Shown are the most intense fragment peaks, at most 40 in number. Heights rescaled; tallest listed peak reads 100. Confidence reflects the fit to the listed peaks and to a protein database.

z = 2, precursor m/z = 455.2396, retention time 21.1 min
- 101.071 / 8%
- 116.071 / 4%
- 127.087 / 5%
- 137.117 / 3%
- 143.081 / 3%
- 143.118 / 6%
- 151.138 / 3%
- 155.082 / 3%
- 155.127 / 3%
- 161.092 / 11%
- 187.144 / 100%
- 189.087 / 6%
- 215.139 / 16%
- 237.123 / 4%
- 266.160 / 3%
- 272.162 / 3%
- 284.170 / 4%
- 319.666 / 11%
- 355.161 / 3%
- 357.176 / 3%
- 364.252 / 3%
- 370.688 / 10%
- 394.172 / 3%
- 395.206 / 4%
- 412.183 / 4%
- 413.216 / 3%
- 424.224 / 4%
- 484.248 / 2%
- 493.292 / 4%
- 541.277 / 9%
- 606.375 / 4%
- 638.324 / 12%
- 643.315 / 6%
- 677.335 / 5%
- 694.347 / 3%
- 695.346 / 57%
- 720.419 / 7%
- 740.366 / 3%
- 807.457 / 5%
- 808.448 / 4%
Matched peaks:
mz,ion
155.127,y1
284.170,y2
413.216,y3
484.248,y4
541.277,y5
638.324,y6
319.666,y6(2+)
695.346,y7
215.139,b2
272.162,b3
137.117,y1-18
266.160,y2-18
395.206,y3-18
677.335,y7-18
187.144,a2
127.087,internal-GP-28
155.082,internal-GP
355.161,internal-PGAE
Best candidate: TLGPGAEEK(+8) 0.90
Mods: a heavy SILAC label on K9
Precursor mass error: -5.3 ppm
Backbone bonds with an ion: 7 of 8
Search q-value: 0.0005
Protein's organism: Homo sapiens
Neutral mass: 908.465 Da

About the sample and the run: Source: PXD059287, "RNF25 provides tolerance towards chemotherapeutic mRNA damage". Sample origin: Homo sapiens. Cleavage enzyme: trypsin. Tandem mass spectra were obtained on Q Exactive Plus by means of HCD fragmentation.